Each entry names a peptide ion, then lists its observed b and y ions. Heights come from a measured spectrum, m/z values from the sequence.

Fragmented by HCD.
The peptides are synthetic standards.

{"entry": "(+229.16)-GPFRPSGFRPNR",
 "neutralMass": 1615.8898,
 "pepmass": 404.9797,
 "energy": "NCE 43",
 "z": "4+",
 "x": [175.119,193.611,287.192,289.162,344.211,373.706,386.215,392.737,411.235,417.222,436.253,444.242,464.764,465.749,531.313,538.298,746.406],
 "intensity": [47,5,100,13,10,6,57,1,2,16,4,2,11,27,16,3,3],
 "label": ["y1","y3++","b1","y2","b4++","y6++","y3","b5++","b9+++","y7++","b6++","y11+++","b7++","y8++","b3","b8++","y6"]}

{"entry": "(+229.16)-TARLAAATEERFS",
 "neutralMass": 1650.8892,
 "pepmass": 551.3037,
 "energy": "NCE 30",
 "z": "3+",
 "x": [106.050,253.118,279.682,331.218,336.224,371.742,384.680,402.255,407.261,409.219,442.779,493.303,538.262,557.825,622.346,667.305,768.352,839.389,910.427,981.464,1094.548],
 "intensity": [3,9,23,3,4,6,3,2,6,14,8,11,52,100,33,9,16,12,8,4,5],
 "label": ["y1","y2","b3++","b1","b4++","b5++","y6++","b2","b6++","y3","b7++","b8++","y4","b9++","b10++","y5","y6","y7","y8","y9","y10"]}

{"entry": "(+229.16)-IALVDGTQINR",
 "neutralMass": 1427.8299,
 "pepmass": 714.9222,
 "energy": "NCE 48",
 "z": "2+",
 "x": [175.119,289.162,343.254,402.246,414.291,527.375,530.305,626.444,631.352,688.374,741.471,798.492,803.401,899.540,902.469,1015.553,1027.599,1086.590],
 "intensity": [66,13,83,9,100,78,6,24,3,81,25,13,5,5,4,3,1,6],
 "label": ["y1","y2","b1","y3","b2","b3","y4","b4","y5","y6","b5","b6","y7","b7","y8","y9","b8","y10"]}